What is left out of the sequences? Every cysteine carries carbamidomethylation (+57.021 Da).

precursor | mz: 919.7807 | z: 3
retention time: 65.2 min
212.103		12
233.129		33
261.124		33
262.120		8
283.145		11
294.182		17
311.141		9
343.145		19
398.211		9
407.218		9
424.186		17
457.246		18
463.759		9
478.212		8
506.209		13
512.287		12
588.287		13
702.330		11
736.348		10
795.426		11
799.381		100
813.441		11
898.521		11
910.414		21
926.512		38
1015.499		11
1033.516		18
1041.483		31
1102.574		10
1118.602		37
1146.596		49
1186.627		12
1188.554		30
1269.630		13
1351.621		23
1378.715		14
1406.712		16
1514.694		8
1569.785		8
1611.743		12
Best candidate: GYPFDRPVTLPYYFNQPNMYFK (secure)
Calculated mass: 2756.3097 Da | Error: +3.8 ppm | Explained intensity: 80% | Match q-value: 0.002 | Organism: Galleria mellonella | Peptide ends: one end was not made by the enzyme | Order taken from the database: G1-R6, P7-T9, N15-Q16, F21-K22
Labelled peaks:
294.18 → y2
457.25 → y3
588.29 → y4
702.33 → y5
799.38 → y6
1041.48 → y8
1188.55 → y9
1351.62 → y10
1514.69 → y11
1611.74 → y12
736.35 → b6
1033.52 → b9
1146.60 → b10
1406.71 → b12
1569.79 → b13
910.41 → y7-NH3
1015.50 → b9-H2O
1118.60 → a10
1378.72 → a12
212.10 → int PN
233.13 → int YP-CO
261.12 → int YP
262.12 → int FN
283.15 → int YF-CO
311.14 → int YF
343.15 → int PNM
424.19 → int PYY
506.21 → int PNMY

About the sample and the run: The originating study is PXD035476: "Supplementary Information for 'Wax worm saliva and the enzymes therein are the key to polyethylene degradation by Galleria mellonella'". Sampled organism(s): Galleria mellonella. The study asks whether wax worm (Galleria mellonella larva) saliva and its enzymes oxidize and depolymerize polyethylene. Saliva proteins were profiled by shotgun proteomics, and fractions from size exclusion and ion exchange chromatography were analysed to narrow down candidate oxidases. Protein cleavage by trypsin. Spectrometer: Q Exactive HF.